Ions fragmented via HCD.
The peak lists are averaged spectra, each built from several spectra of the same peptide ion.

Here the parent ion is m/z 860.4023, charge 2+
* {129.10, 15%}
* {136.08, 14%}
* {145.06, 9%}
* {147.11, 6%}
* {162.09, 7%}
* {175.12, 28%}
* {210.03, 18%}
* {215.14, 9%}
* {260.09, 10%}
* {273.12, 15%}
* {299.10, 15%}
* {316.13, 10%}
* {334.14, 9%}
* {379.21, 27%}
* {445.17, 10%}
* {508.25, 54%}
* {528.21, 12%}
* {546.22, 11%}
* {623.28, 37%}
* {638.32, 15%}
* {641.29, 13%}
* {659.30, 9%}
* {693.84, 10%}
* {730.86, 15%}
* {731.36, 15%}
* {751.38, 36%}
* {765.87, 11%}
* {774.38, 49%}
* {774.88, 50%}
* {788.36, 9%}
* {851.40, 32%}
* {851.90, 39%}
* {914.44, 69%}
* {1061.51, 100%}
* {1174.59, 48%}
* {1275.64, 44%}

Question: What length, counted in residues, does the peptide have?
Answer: Length: 15 residues.

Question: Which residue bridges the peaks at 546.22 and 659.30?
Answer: The separation is 113.08, consistent with leucine or isoleucine (L/I) at residue mass 113.08.

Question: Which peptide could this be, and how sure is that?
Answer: {"GDSGQTLFYKDEGFR": "99%"}

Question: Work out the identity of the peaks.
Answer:
1061.51: y(8)
914.44: y(7)
508.25: y(4)
774.88: y(13)^2+i
774.38: y(13)^2
1174.59: y(9)
1275.64: y(10)
851.90: precursor-H2O^2+i
623.28: y(5)
751.38: y(6)
851.40: precursor-H2O^2
175.12: y(1)
379.21: y(3)
638.32: y(10)^2
299.10: b(4)-H2O
731.36: y(12)^2+i
730.86: y(12)^2
273.12: internal-SGQ
136.08: immonium Y
641.29: b(7)-H2O
528.21: b(6)-H2O
546.22: b(6)
765.87: y(13)-NH3^2
316.13: internal-EGF-H2O
260.09: b(3)
693.84: y(11)-NH3^2
445.17: b(5)
659.30: b(7)
788.36: b(8)-H2O
145.06: a(2)
334.14: internal-EGF
215.14: internal-TL

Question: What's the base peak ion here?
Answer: m/z 1061.51 is labelled y(8), which refers to the last 8 residues (FYKDEGFR), charge 1+.

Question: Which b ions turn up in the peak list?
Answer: b3, b5, b6 and b7.

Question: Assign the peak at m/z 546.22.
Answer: The ion observed at m/z 546.22 is b(6). It represents the first 6 residues (GDSGQT), charge 1+.

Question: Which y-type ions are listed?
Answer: y1, y3, y4, y5, y6, y7, y8, y9, y10, y12 and y13.